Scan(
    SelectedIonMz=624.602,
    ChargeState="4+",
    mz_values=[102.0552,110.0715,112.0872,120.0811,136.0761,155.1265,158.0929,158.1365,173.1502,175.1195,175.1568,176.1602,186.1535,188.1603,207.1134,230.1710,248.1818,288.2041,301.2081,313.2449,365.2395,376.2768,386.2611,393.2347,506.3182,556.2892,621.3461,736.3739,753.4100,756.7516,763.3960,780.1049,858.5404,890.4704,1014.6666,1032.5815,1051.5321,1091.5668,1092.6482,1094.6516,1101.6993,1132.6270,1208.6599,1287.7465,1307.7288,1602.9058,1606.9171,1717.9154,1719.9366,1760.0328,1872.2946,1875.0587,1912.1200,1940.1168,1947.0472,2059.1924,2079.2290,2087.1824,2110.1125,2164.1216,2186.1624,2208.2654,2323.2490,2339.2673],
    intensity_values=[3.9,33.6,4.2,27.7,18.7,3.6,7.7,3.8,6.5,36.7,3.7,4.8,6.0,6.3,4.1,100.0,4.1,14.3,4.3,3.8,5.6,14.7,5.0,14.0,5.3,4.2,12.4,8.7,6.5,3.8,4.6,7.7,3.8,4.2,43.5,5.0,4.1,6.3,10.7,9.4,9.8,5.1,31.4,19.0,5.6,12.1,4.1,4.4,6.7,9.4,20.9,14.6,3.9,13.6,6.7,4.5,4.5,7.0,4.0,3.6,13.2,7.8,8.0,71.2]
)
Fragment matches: 175.1195 y1+ +R, 556.2892 y4+ +FYA, 1287.7465 y8+, 1760.0328 y10+ +K(tmt)D, 1875.0587 y11+ +D, 393.2347 b1+ +(tmt)-Y, 506.3182 b2+ +I, 621.3461 b3+ +D, 736.3739 b4+ +D, 1208.6599 b6+ +K(tmt)D, 1307.7288 b7+ +V, 1940.1168 b10+ +FQK(tmt), 2087.1824 b11+ +F, 158.0929 y1-NH3+, 365.2395 a1+, 1912.1200 a10+, 2059.1924 a11+, 112.0872 immonium R-NH3, 120.0811 immonium F, 136.0761 immonium Y, 230.1710 whole tag
First choice: (tmt)-YIDDK(tmt)DVFQK(tmt)FYAR [high]
From protein: Cullin-2 (CUL2, Q13617) | Protein positions: 424-437 | Residues whose order the peaks leave open: K5-D6, F8-K10, Y12-A13

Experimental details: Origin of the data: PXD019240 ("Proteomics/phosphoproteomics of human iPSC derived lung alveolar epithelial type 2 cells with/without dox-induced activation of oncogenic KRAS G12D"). Organism(s): Homo sapiens. Recorded for this sample: strain: iPSC line with NKX2-1 GFP and SFTPC tdTomato reporters; material: iPSC-derived alveolar epithelial type 2 cells; genotype: doxycycline-inducible KRAS G12D in AAVS1; extract: whole proteome; tmt mix: doxycycline vs vehicle. Cleaved with trypsin. The measurements were made on Q Exactive HF-X. Where isotope peaks gave a fragment's charge, it was converted to its singly charged m/z.